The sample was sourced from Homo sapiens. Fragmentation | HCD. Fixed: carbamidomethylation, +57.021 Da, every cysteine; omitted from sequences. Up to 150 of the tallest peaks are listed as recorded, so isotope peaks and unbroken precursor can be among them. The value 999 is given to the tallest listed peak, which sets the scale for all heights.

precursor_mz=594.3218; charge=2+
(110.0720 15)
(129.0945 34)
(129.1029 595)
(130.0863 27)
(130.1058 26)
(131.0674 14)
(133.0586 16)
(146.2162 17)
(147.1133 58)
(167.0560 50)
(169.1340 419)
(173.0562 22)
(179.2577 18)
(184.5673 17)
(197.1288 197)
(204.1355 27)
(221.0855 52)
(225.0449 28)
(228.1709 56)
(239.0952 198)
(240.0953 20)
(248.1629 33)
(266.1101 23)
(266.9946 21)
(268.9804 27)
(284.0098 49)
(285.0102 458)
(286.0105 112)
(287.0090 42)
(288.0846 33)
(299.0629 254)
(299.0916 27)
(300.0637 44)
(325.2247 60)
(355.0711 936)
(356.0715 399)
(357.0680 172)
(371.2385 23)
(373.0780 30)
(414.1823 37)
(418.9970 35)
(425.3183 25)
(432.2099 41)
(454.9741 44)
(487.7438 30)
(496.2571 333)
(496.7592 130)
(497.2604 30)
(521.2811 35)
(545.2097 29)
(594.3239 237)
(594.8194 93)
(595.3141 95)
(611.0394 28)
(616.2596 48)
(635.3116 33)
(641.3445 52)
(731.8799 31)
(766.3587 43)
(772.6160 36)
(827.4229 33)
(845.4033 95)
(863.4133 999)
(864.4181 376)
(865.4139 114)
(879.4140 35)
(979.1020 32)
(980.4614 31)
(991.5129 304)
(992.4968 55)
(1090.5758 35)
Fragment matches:
mz,ion
129.1029,y1-H2O
130.0863,y1-NH3
130.1058,y1-H2O isotope
147.1133,y1
169.1340,a2
197.1288,b2
228.1709,VK internal
248.1629,y2
325.2247,b3
414.1823,PMNA internal
432.2099,y8++
487.7438,y9-NH3++
496.2571,y9++
496.7592,y9++ isotope
497.2604,y9++ 2nd isotope
521.2811,y5
616.2596,PMNAMA internal
766.3587,y7
845.4033,y8-H2O
863.4133,y8
864.4181,y8 isotope
865.4139,y8 2nd isotope
991.5129,y9
1090.5758,y10
Assignment: PVKPMNAMATK - 0.99
Share of listed intensity explained: 50%
Bonds covered: 7 of 10
Source protein: Rab11 family-interacting protein 1 (RAB11FIP1, Q6WKZ4)
Residues: 1178-1188
Organism: Homo sapiens
Observed mass: 1186.629 Da
Order not fixed by the main ion series: M5-N6, A7-A9